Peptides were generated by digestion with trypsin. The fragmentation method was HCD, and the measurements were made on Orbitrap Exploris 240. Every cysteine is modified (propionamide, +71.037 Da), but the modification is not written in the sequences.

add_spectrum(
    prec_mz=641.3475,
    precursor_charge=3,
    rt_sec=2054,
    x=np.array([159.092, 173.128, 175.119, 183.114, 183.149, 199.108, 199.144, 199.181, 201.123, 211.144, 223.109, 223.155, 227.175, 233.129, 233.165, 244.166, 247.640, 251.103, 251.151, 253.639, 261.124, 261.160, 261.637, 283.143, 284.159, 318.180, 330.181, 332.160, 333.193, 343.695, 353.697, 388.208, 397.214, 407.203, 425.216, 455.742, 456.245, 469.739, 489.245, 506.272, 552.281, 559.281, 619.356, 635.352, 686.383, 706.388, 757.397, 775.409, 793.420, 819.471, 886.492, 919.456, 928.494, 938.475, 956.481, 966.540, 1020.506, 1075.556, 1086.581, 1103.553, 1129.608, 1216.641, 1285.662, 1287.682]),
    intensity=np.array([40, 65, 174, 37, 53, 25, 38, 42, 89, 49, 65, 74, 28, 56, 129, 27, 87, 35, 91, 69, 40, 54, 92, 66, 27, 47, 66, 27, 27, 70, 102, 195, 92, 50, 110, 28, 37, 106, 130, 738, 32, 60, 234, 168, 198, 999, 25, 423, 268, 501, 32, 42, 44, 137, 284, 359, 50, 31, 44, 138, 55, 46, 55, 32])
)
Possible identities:
1. HISSPLASYFLSLPYAR (prob. 0.90)
Modified residues: none
Calculated mass: 1921.0098 Da
Bonds covered: 12 of 16
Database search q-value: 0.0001
Observed mass: 1921.021 Da
Peak assignments: 706.388 -> b7; 506.272 -> y4; 819.471 -> y7; 775.409 -> b8-H2O; 966.540 -> y8; 956.481 -> b9; 793.420 -> b8; 619.356 -> y5; 388.208 -> b8-H2O 2+; 175.119 -> y1; 635.352 -> b6; 1103.553 -> b10; 938.475 -> b9-H2O; 489.245 -> y4-NH3; 233.165 -> internal-FL-CO; 425.216 -> b4; 469.739 -> b9-H2O 2+; 353.697 -> b7 2+; 261.637 -> b5 2+; 397.214 -> b8 2+; 251.151 -> b2; 201.123 -> internal-IS; 223.155 -> a2; 253.639 -> y4 2+; 223.109 -> internal-SY-CO; 173.128 -> internal-IS-CO; 233.129 -> internal-PY-CO; 1285.662 -> b12-H2O; 1129.608 -> y9; 261.160 -> internal-FL; 183.149 -> internal-PL-CO; 407.203 -> b4-H2O; 211.144 -> internal-PL; 318.180 -> b6 2+; 1216.641 -> b11; 928.494 -> a9; 261.124 -> internal-PY; 183.114 -> internal-IS-H2O; 251.103 -> internal-SY; 552.281 -> b10 2+; 1287.682 -> y11; 1075.556 -> a10; 332.160 -> internal-PYA